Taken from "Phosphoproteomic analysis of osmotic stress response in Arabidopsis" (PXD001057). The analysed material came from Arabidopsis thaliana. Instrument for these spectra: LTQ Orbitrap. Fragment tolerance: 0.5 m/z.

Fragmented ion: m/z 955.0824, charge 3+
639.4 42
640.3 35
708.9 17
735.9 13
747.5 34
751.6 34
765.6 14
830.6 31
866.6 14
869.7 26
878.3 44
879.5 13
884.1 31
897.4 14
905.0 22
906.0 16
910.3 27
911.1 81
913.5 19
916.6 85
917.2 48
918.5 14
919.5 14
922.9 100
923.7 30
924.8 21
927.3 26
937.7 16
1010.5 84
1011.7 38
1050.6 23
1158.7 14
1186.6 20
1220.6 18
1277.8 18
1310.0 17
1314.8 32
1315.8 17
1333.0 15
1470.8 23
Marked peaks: no ion series assigned
Best candidate: unidentified
Observed mass: 2862.225 Da